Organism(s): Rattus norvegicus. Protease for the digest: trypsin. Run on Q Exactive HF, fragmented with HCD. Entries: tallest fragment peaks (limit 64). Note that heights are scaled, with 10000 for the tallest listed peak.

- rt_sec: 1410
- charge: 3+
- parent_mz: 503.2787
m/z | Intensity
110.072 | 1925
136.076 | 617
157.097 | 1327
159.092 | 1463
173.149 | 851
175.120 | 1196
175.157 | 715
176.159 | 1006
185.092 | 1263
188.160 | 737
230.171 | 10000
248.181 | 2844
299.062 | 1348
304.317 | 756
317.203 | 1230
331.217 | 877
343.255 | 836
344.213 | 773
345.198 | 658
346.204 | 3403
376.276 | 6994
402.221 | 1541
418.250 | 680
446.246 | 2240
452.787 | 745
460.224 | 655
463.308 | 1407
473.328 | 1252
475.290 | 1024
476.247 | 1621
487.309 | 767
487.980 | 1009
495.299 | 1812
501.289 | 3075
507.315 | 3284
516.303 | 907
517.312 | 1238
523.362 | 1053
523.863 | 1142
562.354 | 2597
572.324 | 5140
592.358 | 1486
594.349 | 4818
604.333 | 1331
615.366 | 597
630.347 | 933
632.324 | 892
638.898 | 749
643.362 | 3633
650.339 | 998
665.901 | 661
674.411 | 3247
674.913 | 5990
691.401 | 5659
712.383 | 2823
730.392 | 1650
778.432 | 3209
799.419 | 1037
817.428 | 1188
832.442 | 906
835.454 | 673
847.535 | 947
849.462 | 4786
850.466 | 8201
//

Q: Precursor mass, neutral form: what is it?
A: 1506.814 Da = 3 × (m/z − 1.00728).

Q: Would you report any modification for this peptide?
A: Yes: a TMT 6/10/11-plex tag on the N-terminus and a TMT 6/10/11-plex tag on K11.

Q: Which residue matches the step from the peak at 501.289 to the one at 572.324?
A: Spacing 71.035 -> alanine (A), residue mass 71.037.

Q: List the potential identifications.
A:
1. [+229.1629]-GDVAASSPSMK[+229.1629] [0.99]

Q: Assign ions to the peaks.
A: cleaved tag 230.171; y1+ 376.276; y4+ 691.401; b4+ 572.324; y3+ 594.349; b5+ 643.362; y4++ 346.204; y2+ 507.315; y5+ 778.432; b3+ 501.289; b6-H2O+ 712.383; b6+ 730.392; b2+ 402.221; b7+ 817.428; b7-H2O+ 799.419; a5+ 615.366

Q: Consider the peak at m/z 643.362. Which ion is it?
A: The peak at m/z 643.362 is assigned to b5+, which represents the first 5 residues (GDVAA), charge 1+.